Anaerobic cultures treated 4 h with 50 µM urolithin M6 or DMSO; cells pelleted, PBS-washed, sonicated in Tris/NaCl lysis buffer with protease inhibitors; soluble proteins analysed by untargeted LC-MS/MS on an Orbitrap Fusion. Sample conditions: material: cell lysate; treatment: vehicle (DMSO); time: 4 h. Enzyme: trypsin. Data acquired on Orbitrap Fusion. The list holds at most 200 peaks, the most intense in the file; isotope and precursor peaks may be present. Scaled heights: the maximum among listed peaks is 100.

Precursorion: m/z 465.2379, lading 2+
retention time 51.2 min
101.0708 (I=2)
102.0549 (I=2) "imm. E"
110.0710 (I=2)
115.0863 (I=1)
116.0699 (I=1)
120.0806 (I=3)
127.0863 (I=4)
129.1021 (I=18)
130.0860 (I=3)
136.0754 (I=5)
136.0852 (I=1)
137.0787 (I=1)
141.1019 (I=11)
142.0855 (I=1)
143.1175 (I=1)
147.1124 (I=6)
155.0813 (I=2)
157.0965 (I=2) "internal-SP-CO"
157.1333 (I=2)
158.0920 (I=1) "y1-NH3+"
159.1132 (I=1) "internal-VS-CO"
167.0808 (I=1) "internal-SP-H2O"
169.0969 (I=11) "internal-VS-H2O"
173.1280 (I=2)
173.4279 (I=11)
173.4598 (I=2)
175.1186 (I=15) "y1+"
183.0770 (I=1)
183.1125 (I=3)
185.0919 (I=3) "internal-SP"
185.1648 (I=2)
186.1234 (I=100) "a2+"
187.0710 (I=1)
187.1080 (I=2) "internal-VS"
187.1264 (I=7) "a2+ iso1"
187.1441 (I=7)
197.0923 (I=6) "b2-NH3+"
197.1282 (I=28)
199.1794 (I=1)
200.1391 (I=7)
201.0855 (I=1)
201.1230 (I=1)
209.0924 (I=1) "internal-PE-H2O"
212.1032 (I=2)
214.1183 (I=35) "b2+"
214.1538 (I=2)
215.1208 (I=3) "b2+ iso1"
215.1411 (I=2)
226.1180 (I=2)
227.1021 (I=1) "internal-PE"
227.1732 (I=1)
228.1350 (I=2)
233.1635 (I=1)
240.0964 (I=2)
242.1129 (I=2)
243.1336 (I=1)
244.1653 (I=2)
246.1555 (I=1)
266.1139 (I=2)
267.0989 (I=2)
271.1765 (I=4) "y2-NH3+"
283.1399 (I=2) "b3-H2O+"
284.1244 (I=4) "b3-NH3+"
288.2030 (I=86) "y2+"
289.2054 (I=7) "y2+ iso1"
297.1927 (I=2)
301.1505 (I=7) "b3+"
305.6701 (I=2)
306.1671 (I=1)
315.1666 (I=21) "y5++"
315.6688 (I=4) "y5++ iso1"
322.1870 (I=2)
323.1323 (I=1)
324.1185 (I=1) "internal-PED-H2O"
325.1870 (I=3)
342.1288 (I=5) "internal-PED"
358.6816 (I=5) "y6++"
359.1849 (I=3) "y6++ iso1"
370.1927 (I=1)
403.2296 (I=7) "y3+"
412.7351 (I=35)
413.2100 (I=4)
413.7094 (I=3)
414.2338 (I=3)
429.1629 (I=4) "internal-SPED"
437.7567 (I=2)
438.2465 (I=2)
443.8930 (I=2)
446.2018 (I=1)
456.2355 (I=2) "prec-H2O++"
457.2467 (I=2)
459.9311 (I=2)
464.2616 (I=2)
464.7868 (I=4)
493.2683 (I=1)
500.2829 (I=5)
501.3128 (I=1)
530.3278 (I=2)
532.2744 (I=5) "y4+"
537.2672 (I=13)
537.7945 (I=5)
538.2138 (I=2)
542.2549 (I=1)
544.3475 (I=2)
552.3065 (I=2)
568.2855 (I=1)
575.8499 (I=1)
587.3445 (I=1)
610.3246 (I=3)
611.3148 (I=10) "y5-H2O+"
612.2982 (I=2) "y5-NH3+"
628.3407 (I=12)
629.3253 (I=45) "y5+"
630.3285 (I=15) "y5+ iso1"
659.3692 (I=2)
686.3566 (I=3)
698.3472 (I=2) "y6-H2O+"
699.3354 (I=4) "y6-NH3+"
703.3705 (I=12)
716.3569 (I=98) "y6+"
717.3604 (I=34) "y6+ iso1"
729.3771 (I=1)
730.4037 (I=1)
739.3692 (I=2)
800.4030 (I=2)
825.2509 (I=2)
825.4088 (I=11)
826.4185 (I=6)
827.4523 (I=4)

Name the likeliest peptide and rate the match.
NVSPEDIR (0.99)

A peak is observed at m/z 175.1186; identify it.
The signal at m/z 175.1186 corresponds to y1+, namely the last residue (R), charge 1+.

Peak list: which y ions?
y1, y2, y3, y4, y5 and y6.

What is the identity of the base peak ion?
The ion at m/z 186.1234 is a2+, corresponding to the first 2 residues (NV), charge 1+, minus CO.

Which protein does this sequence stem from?
Phosphoribosylformylglycinamidine synthase (ABID13_000083, A0AA41K4U2, Enterocloster citroniae), residues 1028 to 1035.